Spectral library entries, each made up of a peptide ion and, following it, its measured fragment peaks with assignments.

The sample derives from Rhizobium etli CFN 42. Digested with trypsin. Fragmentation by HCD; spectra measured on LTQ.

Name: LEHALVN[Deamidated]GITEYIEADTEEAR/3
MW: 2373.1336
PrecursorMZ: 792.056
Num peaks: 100
120.081 6
129.111 21
136.076 38 imm(Y)
141.103 5
175.120 16 y1
178.261 8
197.129 8
213.088 4 int TE-H2O
215.140 18 a2
225.124 5 b2-H2O
231.098 10 int TE
240.098 7
243.135 12 b2
245.206 6
246.157 11 y2
249.160 9 int YI-CO
258.109 9
272.176 7
273.201 3
276.135 4
277.156 3 int YI
288.204 11
293.114 3 int EY
300.172 18
326.172 6
347.173 4
354.167 5
369.178 3
371.194 3
375.200 6 y3
375.237 7
380.194 4 b3
394.162 5 int TEY
399.240 5
403.163 3
451.231 9 b4
482.226 5
488.321 4
500.236 3
504.243 7 y4
516.281 7 b10-H2O 2+
525.284 4 b10 2+
564.316 14 b5
580.804 6 b11-H2O 2+
589.370 5
589.808 5 b11 2+
597.821 3
605.291 24 y5
645.288 5
663.385 22 b6
671.342 4 b12 2+
703.412 10
720.318 32 y6
752.359 5
773.342 3 y7-H2O
774.452 27
776.927 4
777.428 4
778.413 5 b7
834.451 6
835.436 15 b8
867.388 3
877.483 3
902.381 12 y8-H2O
903.472 4
914.472 3
919.429 7
920.398 100 y8
921.519 46
947.535 5
948.520 15 b9
954.418 9
973.556 4
992.508 6
1016.553 3
1017.550 4
1031.557 7 b10-H2O
1033.481 47 y9
1043.550 4
1049.569 5 b10
1051.544 6
1055.467 16
1084.582 32
1105.597 5
1160.601 8 b11-H2O
1177.625 4
1178.613 30 b11
1186.507 24
1195.613 4
1196.542 21 y10
1212.641 13
1236.635 4
1244.607 4
1273.636 7
1285.577 22
1307.686 7
1323.665 4 b12-H2O
1325.584 7 y11
1341.678 30 b12
1426.630 4 y12
Chance of being right: 0.98

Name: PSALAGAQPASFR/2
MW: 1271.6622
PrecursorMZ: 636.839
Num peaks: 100
110.072 3
120.081 2 imm(F)
129.111 9
133.043 1
136.076 5
157.098 9 a2
157.134 3 int AL-CO
158.093 1 y1-NH3
159.077 1 int SA
167.082 10 b2-H2O
171.113 1
175.119 11 y1
178.259 6
178.269 5
180.102 3
185.093 15 b2
185.129 3 int AL
201.087 2
216.099 2
219.113 2
228.135 2 a3
238.119 30 b3-H2O
242.151 1 int LAG
247.109 2
249.160 3
254.150 2 int SAL-H2O
256.130 48 b3
261.127 1
272.161 3 int SAL
276.066 2
283.112 8
309.156 2
311.106 6
313.189 1 int ALAG
322.190 3 y2
325.188 2
327.167 5
328.162 1 int AGAQ
341.219 25 a4
343.199 2 int SALA
348.244 2
351.203 3 b4-H2O
369.214 21 b4
394.246 1
409.221 3 y3
409.701 2
412.256 10 a5
422.241 6 b5-H2O
440.150 5
440.252 10 b5
450.214 2
455.226 2
469.279 1 a6
479.264 2 b6-H2O
497.273 2 b6
507.277 2
521.368 3
540.316 2 a7
550.299 2 b7-H2O
560.283 6 y5-NH3
568.311 4 b7
577.310 34 y5
579.256 1
585.338 2
605.341 2
627.835 2 p-H2O 2+
634.453 5
670.332 2
687.362 2 y6-H2O
688.347 2 y6-NH3
694.283 2
696.369 4 b8
705.369 15 y6
744.449 2
763.496 6
776.407 15 y7
816.402 2 y8-NH3
833.428 100 y8
834.533 14
850.350 2
887.440 2 y9-NH3
904.465 94 y9
945.568 3
947.438 1
963.576 12
987.456 3
996.392 2
1013.548 6
1017.549 31 y10
1045.547 2
1058.481 3
1060.635 2
1076.479 2
1088.587 26 y11
1126.640 3
1136.625 2
1157.609 2 y12-H2O
1175.619 24 y12
1185.601 2
1274.582 2
Chance of being right: 0.99

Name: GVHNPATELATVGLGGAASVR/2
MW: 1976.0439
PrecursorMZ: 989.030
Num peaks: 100
110.072 17 imm(H)
129.111 10
148.944 2
174.425 3
174.537 3
175.119 11 y1
178.260 9
178.270 4
207.088 3
213.087 3
224.114 4 int HN-CO
235.083 2
251.103 2
252.110 35 int HN
276.146 21 b3-H2O
279.098 3
284.124 2
294.157 48 b3
304.161 3
317.127 2
329.201 1
361.220 1 y3
363.178 5
373.162 3
379.173 1
380.205 17 a4
390.189 3 b4-H2O
391.174 3 b4-NH3
392.182 3
398.168 3
400.231 3
408.200 61 b4
432.257 3 y4
497.237 3
505.252 2 b5
559.264 3 b6-NH3
560.317 2 y6
576.289 5 b6
617.338 11 y7
659.326 1 b7-H2O
677.339 3 b7
730.423 3 y8
771.343 1
785.936 1
787.444 26 y9
788.368 3 b8-H2O
801.387 1
806.377 6 b8
819.491 3
886.512 9 y10
902.455 3
910.986 9 y19 2+
919.467 7 b9
957.000 4
966.003 4
971.509 3
972.012 4
972.492 3 b10-H2O
980.523 5 p-NH3 2+
991.498 4
1017.464 3
1018.454 1
1047.516 1
1058.597 24 y12
1063.559 1 a11
1073.533 2 b11-H2O
1074.534 2 b11-H2O M+1
1076.629 4
1091.549 1 b11
1132.491 5
1147.560 2
1147.678 2
1163.612 4
1171.680 22 y13
1172.578 2
1179.548 1
1190.607 3
1197.096 2
1229.594 1
1245.567 5
1246.586 3
1262.698 3
1264.709 3
1266.569 4
1300.727 15 y14
1349.714 3
1358.656 3
1359.659 3
1360.698 1
1361.751 1
1377.694 2
1401.771 17 y15
1472.812 8 y16
1486.718 1
1525.843 1
1551.849 4 y17-H2O
1569.862 100 y17
1666.893 3
1683.904 23 y18
1694.869 2
Chance of being right: 0.99

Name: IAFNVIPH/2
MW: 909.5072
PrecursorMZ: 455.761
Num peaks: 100
110.072 8 imm(H)
120.081 38 imm(F)
129.111 22
136.076 11
141.103 7
143.118 4
155.082 3
156.077 16 y1
157.134 27 a2
158.093 3
159.092 3
169.098 11
170.060 2
175.119 19
177.077 3
178.264 26
185.129 21 b2
185.165 43
186.124 13
187.145 23
191.118 5
197.129 4
199.181 11
201.124 3
211.145 3
213.087 4
213.160 30
214.119 8
215.140 6
217.134 6
219.113 2
223.072 3
227.176 5
229.119 3
235.119 27 y2-H2O
241.082 5
243.117 4
243.134 15
245.128 2
253.130 100 y2
254.150 3
255.147 8
256.094 3
262.119 13
268.166 3
272.175 9
292.671 3
298.140 2
300.171 3
306.109 5
322.188 6
324.119 4
324.194 2
325.114 4
326.244 7
327.203 4 int NVI
333.157 4 int AFN
342.203 3
343.126 4
348.180 12
348.711 2
349.213 7
355.133 3
355.188 2 y6-NH3 2+
361.188 14 int FNV
366.215 9 y3
399.211 6
400.235 10
404.230 3
429.251 2
432.224 7 int AFNV
438.170 4
451.231 5
465.283 5 y4
470.248 22
500.287 2
514.300 6
545.309 2 b5
547.301 4
562.299 3 y5-NH3
573.356 7
579.326 6 y5
583.333 16
584.335 27
598.299 10
613.368 8
634.331 3
635.332 4
644.393 11
680.393 3
695.352 24
696.416 19
697.419 56
726.393 6 y6
726.454 3
740.335 2
743.461 10
796.488 7
797.429 3 y7
814.498 6
Chance of being right: 0.99

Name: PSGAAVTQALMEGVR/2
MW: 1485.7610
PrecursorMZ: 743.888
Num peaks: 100
110.072 6
120.081 14
129.066 5
129.111 38
136.076 5
157.098 10 a2
159.092 6
171.113 12
173.093 11
175.119 27 y1
178.258 15
178.268 25
185.093 11 b2
185.129 6
195.088 7
199.108 12
201.124 5
202.083 15
221.129 7
223.083 8
224.103 8 b3-H2O
229.119 7
242.114 18 b3
245.129 5
257.125 7
258.109 11
259.221 9
272.158 7
272.176 7
285.156 13 a4
287.136 8 int SGAA
287.216 9
294.121 8
313.151 29 b4
328.168 6
329.183 5 int VTQ
331.210 10 y3
346.177 10
356.194 11 a5
357.176 7
359.206 6
366.178 10 b5-H2O
384.189 44 b5
423.163 12
447.225 6
455.263 12 a6
460.253 8 y4
483.257 20 b6
536.247 12
543.756 7
586.329 5
591.294 11 y5
634.336 7
649.336 5
704.379 14 y6
712.311 10
715.375 12
716.338 6
725.371 8
732.410 15
733.413 17
734.888 6 p-H2O 2+
735.388 11 p-H2O 2+ M+1
775.415 26 y7
803.371 11
806.385 14
814.445 21
838.455 12
843.350 9
874.413 5
903.474 30 y8
906.537 7
913.512 18
921.410 24
951.543 10
956.436 8
973.487 11
984.554 9
987.496 6 y9-NH3
989.449 5
1004.522 100 y9
1016.527 5
1020.482 29
1041.572 40
1057.485 5
1064.622 7
1086.501 37
1090.461 8
1103.591 46 y10
1133.564 20
1142.620 30
1154.535 25
1174.628 41 y11
1193.669 6
1215.540 6
1238.698 5
1245.666 9 y12
1289.688 17
1302.688 24 y13
1389.721 21 y14
Chance of being right: 0.99